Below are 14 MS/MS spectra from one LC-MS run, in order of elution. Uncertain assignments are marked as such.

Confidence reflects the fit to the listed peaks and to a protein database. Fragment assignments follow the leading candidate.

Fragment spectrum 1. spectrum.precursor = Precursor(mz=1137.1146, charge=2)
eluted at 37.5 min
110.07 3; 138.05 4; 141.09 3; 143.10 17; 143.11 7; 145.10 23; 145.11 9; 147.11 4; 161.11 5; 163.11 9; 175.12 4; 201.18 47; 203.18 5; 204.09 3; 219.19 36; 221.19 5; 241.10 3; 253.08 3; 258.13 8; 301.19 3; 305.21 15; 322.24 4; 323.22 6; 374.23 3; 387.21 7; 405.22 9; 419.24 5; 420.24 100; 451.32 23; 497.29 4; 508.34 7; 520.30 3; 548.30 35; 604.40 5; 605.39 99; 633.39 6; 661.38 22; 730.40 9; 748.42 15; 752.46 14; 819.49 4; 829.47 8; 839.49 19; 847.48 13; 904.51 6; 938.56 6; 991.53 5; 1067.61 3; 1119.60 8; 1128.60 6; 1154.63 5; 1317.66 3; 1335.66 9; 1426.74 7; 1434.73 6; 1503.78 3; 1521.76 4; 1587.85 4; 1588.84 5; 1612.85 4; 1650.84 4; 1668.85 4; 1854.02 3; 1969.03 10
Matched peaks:
mz,ion
305.21,whole tag
420.24,b1
451.32,y1
508.34,y2
520.30,a2
548.30,b2
605.39,y3
633.39,a3
661.38,b3
730.40,b4-H2O
748.42,b4
752.46,y4
829.47,b5-H2O
839.49,y5
847.48,b5
904.51,b6
938.56,y6
991.53,b7
1067.61,y7
1119.60,b8
1128.60,parent-NH3++
1154.63,y8
1317.66,b10-H2O
1335.66,b10
1426.74,y11
1434.73,b11
1503.78,b12-H2O
1521.76,b12
1612.85,y13
1650.84,b13-H2O
1668.85,b13
Possible peptides: {"(+304.21)-N(+0.98)QISVGSQSEVSFPGK(+304.21)": 0.99}
PTMs: an iTRAQ 8-plex tag on the N-terminus, deamidation on N1 and an iTRAQ 8-plex tag on K16; From protein: Putative filamin-A isoform X4 (C7M84_021889, A0A3R7Q393); Measured neutral mass: 2272.215 Da

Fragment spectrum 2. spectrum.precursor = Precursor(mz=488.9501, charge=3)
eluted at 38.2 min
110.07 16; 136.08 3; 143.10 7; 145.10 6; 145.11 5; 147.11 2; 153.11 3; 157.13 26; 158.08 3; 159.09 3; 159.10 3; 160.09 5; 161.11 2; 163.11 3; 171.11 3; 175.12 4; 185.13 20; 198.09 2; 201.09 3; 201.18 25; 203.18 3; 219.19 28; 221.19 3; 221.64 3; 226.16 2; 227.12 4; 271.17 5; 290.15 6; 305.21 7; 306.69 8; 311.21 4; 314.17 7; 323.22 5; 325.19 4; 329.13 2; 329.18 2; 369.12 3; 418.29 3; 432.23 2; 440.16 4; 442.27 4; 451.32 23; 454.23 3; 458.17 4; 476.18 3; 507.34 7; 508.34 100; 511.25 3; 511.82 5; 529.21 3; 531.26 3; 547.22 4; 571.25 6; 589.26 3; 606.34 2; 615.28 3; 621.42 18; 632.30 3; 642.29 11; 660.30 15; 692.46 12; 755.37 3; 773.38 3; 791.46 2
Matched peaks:
mz,ion
157.13,a2
171.11,int LG
185.13,b2
201.09,int AE
226.16,y1++
305.21,whole tag
311.21,y3++
314.17,b3
329.18,int GSAI
451.32,y1
508.34,y2
571.25,b6-H2O
589.26,b6
621.42,y3
632.30,a7
642.29,b7-H2O
660.30,b7
692.46,y4
755.37,b8-H2O
773.38,b8
Possible peptides: {"LAEMGSAIALGK(+304.21)": 0.99}
PTMs: an iTRAQ 8-plex tag on K12; Measured neutral mass: 1463.828 Da

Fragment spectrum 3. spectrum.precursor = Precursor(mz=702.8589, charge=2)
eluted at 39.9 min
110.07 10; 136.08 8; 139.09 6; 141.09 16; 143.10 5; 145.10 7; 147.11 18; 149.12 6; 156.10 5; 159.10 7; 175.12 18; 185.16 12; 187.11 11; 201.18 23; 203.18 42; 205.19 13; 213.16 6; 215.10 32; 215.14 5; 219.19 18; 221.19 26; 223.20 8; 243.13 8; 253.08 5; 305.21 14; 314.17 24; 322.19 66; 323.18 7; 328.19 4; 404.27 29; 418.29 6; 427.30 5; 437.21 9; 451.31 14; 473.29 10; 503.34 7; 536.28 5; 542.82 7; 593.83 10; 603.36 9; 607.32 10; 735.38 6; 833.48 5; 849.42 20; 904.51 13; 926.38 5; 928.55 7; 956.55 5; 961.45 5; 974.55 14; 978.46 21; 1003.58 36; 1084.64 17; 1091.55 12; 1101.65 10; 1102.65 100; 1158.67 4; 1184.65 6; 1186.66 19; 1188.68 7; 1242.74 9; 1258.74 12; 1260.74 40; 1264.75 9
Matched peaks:
mz,ion
175.12,y1
187.11,a2
215.10,b2
314.17,b3
322.19,y2
328.19,int DVL
437.21,y3
536.28,y4
607.32,y5
735.38,y6
849.42,y7
978.46,y8
1091.55,y9
Possible peptides: {"VDVLENQAVDFR": 0.99}
PTMs: none; From protein: Glutathione S-transferase (C7M84_002351, A0A423TR82); Measured neutral mass: 1403.703 Da

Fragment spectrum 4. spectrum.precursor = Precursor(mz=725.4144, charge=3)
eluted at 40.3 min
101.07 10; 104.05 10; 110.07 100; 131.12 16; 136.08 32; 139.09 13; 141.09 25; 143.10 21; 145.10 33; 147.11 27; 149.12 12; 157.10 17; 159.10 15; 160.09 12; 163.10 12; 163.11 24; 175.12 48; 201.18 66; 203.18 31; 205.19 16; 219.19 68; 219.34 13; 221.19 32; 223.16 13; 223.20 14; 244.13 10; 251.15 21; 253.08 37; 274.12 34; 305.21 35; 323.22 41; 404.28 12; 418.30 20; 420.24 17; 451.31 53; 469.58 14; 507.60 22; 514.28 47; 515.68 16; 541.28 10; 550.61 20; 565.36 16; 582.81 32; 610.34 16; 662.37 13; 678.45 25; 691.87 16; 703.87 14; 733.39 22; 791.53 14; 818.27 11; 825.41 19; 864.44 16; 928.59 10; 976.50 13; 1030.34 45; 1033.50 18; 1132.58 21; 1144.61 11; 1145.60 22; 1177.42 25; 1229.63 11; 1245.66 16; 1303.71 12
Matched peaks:
mz,ion
110.07,Imm-H
420.24,b1
451.31,y1
565.36,y2
662.37,b3
678.45,y3
691.87,b10++
733.39,b4
791.53,y4
928.59,y5
976.50,b6
1033.50,b7
1132.58,b8
1245.66,b9
Possible peptides: {"(+304.21)-DIEAQ(+0.98)NGVIHIINK(+304.21) with an M+1 precursor": 0.90}
PTMs: an iTRAQ 8-plex tag on the N-terminus, deamidation on Q5 and an iTRAQ 8-plex tag on K14; From protein: FAS1 domain-containing protein (C7M84_004579, A0A3R7P6G3); Measured neutral mass: 2173.221 Da (M+1 peak)

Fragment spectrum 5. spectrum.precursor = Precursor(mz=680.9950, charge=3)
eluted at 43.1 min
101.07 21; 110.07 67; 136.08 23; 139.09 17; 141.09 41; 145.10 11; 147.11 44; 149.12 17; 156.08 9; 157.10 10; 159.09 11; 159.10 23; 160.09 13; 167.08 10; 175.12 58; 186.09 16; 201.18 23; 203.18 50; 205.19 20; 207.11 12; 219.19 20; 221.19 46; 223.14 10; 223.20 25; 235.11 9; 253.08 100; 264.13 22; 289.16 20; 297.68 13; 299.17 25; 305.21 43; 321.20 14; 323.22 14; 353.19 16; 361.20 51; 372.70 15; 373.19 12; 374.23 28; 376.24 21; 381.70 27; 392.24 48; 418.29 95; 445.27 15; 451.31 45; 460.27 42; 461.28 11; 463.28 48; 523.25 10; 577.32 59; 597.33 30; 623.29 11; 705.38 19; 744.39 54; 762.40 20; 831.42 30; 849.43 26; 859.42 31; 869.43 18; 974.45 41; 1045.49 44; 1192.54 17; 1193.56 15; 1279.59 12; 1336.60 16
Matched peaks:
mz,ion
101.07,Imm-Q
110.07,Imm-H
159.09,Imm-W
175.12,y1
186.09,int AN
207.11,int SF-CO
235.11,int SF
299.17,y4++
361.20,y2
372.70,y5++
392.24,b1
445.27,b2-H2O
460.27,y3
463.28,b2
523.25,y8++
577.32,b3
597.33,y4
705.38,b4
744.39,y5
762.40,b5
831.42,b6-H2O
849.43,b6
859.42,y6
974.45,y7
1045.49,y8
1192.54,y9
1279.59,y10
1336.60,y11
Possible peptides: {"(+304.21)-SANQGSFADDFHVWR": 0.99}
PTMs: an iTRAQ 8-plex tag on the N-terminus; Measured neutral mass: 2039.963 Da

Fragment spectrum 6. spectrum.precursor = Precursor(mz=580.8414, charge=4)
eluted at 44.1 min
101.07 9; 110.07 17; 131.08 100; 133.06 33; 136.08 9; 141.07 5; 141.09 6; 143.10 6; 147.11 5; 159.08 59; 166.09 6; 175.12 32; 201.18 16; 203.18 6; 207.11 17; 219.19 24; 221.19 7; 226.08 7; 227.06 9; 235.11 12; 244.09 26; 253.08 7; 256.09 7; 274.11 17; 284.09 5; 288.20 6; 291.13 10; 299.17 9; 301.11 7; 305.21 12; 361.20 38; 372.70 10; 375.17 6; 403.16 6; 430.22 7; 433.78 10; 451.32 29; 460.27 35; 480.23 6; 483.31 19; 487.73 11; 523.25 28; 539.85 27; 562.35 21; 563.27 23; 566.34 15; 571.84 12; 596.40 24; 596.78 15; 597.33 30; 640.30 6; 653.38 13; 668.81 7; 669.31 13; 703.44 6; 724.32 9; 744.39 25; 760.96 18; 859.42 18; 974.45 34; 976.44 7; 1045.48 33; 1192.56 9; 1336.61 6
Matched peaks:
mz,ion
433.78,b2++
451.32,y1
483.31,b3++
539.85,b4++
566.34,y2
596.40,b5++
653.38,y3
703.44,b7++
760.96,b8++
Possible peptides: {"(+304.21)-K(+304.21)EVLLVDDFSDK(+304.21)": 0.99}
PTMs: an iTRAQ 8-plex tag on the N-terminus, an iTRAQ 8-plex tag on K1 and an iTRAQ 8-plex tag on K12; From protein: Glycosyltransferase 2-like domain-containing protein (C7M84_018798, A0A423SGK4); Measured neutral mass: 2319.336 Da

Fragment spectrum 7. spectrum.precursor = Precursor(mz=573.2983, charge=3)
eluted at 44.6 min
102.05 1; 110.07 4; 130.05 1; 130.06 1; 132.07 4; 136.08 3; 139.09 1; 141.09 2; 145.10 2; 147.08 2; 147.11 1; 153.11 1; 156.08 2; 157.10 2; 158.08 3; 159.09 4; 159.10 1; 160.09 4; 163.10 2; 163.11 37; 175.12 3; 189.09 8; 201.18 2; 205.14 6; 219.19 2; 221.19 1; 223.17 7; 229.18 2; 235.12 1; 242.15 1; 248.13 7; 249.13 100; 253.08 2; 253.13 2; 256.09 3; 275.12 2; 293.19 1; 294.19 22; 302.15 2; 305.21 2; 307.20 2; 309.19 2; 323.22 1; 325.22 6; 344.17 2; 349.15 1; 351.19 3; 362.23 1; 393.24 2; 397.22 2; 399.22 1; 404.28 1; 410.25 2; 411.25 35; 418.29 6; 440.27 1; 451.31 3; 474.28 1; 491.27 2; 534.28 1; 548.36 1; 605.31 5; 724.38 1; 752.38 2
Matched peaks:
mz,ion
102.05,Imm-E
110.07,Imm-H
159.09,Imm-W
242.15,y2-H2O
362.23,b1
397.22,y3
491.27,b2
534.28,y4
605.31,b3
752.38,b4
Possible peptides: {"(+304.21)-GENFFWVHHQL": 0.65, "something unlisted": 0.35}
Measured neutral mass: 1716.873 Da

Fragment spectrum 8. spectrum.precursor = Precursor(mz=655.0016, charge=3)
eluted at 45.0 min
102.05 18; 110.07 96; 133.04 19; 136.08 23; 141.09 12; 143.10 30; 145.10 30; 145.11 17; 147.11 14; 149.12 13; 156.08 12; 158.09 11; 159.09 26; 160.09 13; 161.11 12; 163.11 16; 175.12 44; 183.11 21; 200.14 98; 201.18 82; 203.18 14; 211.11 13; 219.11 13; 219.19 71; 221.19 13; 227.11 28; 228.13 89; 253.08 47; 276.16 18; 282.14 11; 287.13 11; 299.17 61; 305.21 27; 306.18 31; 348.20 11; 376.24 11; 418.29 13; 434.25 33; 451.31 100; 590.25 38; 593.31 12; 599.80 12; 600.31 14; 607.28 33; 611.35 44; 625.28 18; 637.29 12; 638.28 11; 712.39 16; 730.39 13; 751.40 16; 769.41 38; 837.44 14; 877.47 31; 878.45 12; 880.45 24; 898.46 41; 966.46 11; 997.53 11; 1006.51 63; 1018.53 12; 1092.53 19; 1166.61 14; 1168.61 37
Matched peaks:
mz,ion
102.05,Imm-E
133.04,Imm-C(cam)
200.14,a2
211.11,b2-NH3
228.13,b2
282.14,b3-NH3
287.13,int TNA
299.17,b3
306.18,y2++
451.31,y1
593.31,b5
611.35,y2
712.39,y3
751.40,y4-H2O
769.41,y4
880.45,y5-H2O
898.46,y5
966.46,b9
997.53,y6
Possible peptides: {"NLAFFSTNAVEGTC(+57.02)K(+304.21)": 0.99}
PTMs: carbamidomethylation on C14 and an iTRAQ 8-plex tag on K15; Measured neutral mass: 1961.983 Da

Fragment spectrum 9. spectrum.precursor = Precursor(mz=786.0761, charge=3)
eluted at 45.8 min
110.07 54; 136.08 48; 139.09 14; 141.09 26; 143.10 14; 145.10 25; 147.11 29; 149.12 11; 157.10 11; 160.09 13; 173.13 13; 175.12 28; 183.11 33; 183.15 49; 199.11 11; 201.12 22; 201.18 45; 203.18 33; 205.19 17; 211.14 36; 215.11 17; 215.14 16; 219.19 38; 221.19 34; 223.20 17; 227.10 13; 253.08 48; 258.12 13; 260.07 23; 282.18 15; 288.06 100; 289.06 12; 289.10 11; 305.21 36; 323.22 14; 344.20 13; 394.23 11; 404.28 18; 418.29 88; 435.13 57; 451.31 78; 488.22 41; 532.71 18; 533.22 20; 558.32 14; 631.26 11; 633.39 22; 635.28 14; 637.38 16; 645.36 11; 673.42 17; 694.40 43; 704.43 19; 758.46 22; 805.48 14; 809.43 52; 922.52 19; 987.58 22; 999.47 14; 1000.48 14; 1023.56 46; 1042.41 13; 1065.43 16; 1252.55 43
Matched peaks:
mz,ion
136.08,Imm-Y
175.12,y1
488.22,y3-H2O
633.39,b3
635.28,y4
704.43,b4
805.48,b5
987.58,b7-H2O
1042.41,y7
1252.55,y9
Possible peptides: {"(+304.21)-SLQATVTVPLYEDEW(+15.99)ER": 0.35, "something unlisted": 0.65}
Measured neutral mass: 2355.206 Da

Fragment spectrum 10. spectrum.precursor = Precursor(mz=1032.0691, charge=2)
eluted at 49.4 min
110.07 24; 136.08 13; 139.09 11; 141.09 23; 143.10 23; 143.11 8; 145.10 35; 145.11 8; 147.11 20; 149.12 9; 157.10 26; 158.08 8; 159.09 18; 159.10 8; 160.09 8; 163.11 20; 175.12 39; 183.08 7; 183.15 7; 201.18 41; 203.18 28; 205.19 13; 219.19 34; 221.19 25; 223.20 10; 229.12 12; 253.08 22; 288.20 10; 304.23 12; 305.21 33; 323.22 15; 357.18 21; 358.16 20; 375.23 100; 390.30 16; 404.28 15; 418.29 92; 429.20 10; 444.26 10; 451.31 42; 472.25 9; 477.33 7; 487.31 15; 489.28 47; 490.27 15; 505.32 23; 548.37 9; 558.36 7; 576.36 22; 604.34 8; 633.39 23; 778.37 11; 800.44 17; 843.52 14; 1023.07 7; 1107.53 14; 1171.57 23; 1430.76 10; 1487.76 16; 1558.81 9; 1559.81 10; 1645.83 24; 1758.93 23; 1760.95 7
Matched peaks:
mz,ion
175.12,y1
288.20,y2
375.23,y3
390.30,a1
418.29,b1
472.25,y4-NH3
477.33,a2
487.31,b2-H2O
489.28,y4
505.32,b2
548.37,a3
558.36,b3-H2O
576.36,b3
633.39,b4
778.37,y7
843.52,b6
1023.07,parent-H2O++
1107.53,y10
1430.76,y13
1487.76,y14
1558.81,y15
1559.81,y15 iso1
1645.83,y16
1758.93,b15-NH3
Possible peptides: {"(+304.21)-LSAGPILSLESSN(+0.98)NSLR": 0.95, "(+304.21)-LSAGPILSLESSNN(+0.98)SLR": 0.05}
Localization is not certain.
PTMs: an iTRAQ 8-plex tag on the N-terminus and deamidation on N13; From protein: Protein arginine N-methyltransferase 5 (C7M84_023803, A0A3R7Q0T2); Measured neutral mass: 2062.124 Da

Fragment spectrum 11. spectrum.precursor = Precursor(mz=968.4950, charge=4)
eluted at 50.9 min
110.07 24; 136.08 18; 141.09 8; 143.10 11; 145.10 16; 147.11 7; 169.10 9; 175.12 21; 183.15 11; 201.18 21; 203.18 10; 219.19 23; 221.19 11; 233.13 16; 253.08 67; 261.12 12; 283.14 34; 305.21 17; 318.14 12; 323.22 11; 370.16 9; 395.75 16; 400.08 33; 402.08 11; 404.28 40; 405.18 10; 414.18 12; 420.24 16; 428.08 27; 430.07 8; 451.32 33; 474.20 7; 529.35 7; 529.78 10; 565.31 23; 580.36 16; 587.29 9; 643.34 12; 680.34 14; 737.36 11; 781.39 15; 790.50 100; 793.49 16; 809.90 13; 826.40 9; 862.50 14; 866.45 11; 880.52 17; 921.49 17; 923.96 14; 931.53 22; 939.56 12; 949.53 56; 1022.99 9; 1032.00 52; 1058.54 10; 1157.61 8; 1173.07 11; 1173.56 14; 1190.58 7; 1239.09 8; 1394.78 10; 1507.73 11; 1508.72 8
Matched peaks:
mz,ion
110.07,Imm-H
136.08,Imm-Y
283.14,int PAN
318.14,int PYG
395.75,y4++
405.18,int QFE
414.18,int PANM
420.24,b1
451.32,y1
529.78,b7++
580.36,y2
643.34,b9++
737.36,b4
781.39,b11++
790.50,y4
809.90,b12++
866.45,b13++
921.49,b6
923.96,b14++
1022.99,b16-H2O++
1032.00,b16++
1058.54,b7
1157.61,b8
1173.07,b19++
1394.78,y10
Possible peptides: {"(+304.21)-DTTDALHVQFEGLDTDPANMPYGSSIPIEK(+304.21) with an M+1 precursor": 0.75, "(+304.21)-DTTDALHVQFEGLDTDPAN(+0.98)MPYGSSIPIEK(+304.21)": 0.25}
Deamidation and a 13C precursor both add about 1 Da.
Measured neutral mass: 3869.951 Da (M+1 peak)

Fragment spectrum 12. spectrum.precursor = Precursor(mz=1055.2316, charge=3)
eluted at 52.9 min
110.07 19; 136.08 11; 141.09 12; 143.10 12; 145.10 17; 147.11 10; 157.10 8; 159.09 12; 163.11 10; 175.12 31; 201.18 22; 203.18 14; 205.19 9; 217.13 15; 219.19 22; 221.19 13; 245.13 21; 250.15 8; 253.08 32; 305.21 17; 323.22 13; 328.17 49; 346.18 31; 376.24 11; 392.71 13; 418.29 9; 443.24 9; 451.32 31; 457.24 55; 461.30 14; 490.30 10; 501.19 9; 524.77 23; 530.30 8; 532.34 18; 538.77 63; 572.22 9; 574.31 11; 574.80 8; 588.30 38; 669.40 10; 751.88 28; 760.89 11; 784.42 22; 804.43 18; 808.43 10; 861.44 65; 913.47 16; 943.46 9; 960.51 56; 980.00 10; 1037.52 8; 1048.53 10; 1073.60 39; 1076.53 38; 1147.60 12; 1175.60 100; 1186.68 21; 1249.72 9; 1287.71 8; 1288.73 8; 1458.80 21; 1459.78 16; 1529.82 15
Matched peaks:
mz,ion
110.07,Imm-H
136.08,Imm-Y
157.10,int VG
175.12,y1
217.13,int PF-CO
245.13,int PF
328.17,int PFT-H2O
346.18,int PFT
392.71,b5++
457.24,b6++
461.30,b2
490.30,y4
530.30,int PFTIA
532.34,b3
538.77,b7++
588.30,b8++
669.40,b4
751.88,b11-H2O++
760.89,b11++
784.42,b5
804.43,y7
808.43,b12-H2O++
861.44,y8
913.47,b6
960.51,y9
980.00,b16-H2O++
1048.53,a7
1073.60,y10
1076.53,b7
1147.60,a8
1175.60,b8
1186.68,y11
1287.71,y12
1458.80,y14
1529.82,y15
Possible peptides: {"(+304.21)-GVAHDEYVPFTIAGNTLIVGGQETTLR with an M+1 precursor": 0.99}
PTMs: an iTRAQ 8-plex tag on the N-terminus; From protein: Malectin domain-containing protein (C7M84_014425, A0A423STH6); Measured neutral mass: 3162.673 Da (M+1 peak)

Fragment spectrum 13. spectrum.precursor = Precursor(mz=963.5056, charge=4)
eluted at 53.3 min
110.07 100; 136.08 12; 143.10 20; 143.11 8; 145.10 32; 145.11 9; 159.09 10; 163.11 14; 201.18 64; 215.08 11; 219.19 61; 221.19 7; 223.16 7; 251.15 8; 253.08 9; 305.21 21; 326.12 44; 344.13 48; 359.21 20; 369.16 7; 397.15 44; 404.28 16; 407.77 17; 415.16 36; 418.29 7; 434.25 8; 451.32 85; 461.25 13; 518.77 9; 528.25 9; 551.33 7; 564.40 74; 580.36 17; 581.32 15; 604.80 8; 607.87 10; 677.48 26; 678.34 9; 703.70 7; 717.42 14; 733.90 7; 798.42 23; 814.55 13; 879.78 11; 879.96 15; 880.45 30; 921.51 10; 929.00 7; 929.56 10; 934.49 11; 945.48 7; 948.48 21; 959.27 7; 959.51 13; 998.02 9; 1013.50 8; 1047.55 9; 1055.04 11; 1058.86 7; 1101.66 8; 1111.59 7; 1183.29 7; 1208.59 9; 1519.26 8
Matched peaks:
mz,ion
110.07,Imm-H
136.08,Imm-Y
223.16,int HI-CO
251.15,int HI
407.77,y4++
451.32,y1
551.33,y7++
564.40,y2
581.32,b2
607.87,y8++
677.48,y3
703.70,b14+++
733.90,b9++
798.42,b10++
814.55,y4
879.78,b19+++
879.96,b11++
929.00,y14++
929.56,y5
948.48,b12++
959.27,parent-NH3++++
959.51,parent-NH3++++ iso1
998.02,b13++
1055.04,b14++
1058.86,b24+++
1101.66,y7
1111.59,b15++
1519.26,b23++
Possible peptides: {"(+304.21)-FEPIRDYLQEYHVNLGQN(+0.98)DITADHIIK(+304.21)": 0.70, "(+304.21)-FEPIRDYLQEYHVNLGQ(+0.98)NDITADHIIK(+304.21)": 0.15, "(+304.21)-FEPIRDYLQEYHVNLGQNDITADHIIK(+304.21) with an M+1 precursor": 0.05}
From protein: Beta-1,3-glucan binding protein (C7M84_011250, A0A423T1V1); Measured neutral mass: 3849.993 Da

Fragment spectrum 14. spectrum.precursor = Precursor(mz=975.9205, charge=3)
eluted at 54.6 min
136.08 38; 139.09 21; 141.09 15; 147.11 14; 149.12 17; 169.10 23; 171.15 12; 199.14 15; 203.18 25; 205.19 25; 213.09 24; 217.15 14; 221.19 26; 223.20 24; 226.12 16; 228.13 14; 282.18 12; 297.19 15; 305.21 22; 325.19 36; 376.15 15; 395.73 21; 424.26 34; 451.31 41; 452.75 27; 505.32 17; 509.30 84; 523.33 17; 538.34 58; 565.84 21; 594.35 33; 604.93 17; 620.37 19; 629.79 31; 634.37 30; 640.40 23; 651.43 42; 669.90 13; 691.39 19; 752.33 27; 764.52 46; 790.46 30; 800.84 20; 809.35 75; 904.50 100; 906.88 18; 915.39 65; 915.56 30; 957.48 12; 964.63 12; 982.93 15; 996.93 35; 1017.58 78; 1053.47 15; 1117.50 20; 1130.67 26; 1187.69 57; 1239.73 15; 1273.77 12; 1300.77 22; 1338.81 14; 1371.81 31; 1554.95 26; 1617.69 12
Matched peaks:
mz,ion
199.14,y2-H2O
217.15,y2
226.12,int PGA
228.13,int GAV
282.18,int LAP
325.19,int PGAV
424.26,int PGAVV
505.32,b2
523.33,int PGAVVV
634.37,b3
640.40,y7
691.39,b4
790.46,b5
904.50,b6
915.56,int PAISNK(+304.21)
1017.58,b7
1130.67,b8
1187.69,b9
1273.77,y10
1300.77,b10
1371.81,b11
1554.95,y13
Possible peptides: {"(+304.21)-TVEGVNIIGLAPAISNK(+304.21)PGAVVVV": 0.99}
PTMs: an iTRAQ 8-plex tag on the N-terminus and an iTRAQ 8-plex tag on K17; From protein: Peptidase M28 domain-containing protein (C7M84_012066, A0A423SZU1); Measured neutral mass: 2924.740 Da

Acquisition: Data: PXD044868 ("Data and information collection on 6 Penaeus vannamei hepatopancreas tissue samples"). Sample source (organism): Penaeus vannamei. Hepatopancreas protein extraction, iTRAQ labelling of pooled subgroups (3 per group), LC-MS/MS on a Q Exactive HF. Protease: trypsin. The instrument in this experiment was Q Exactive HF.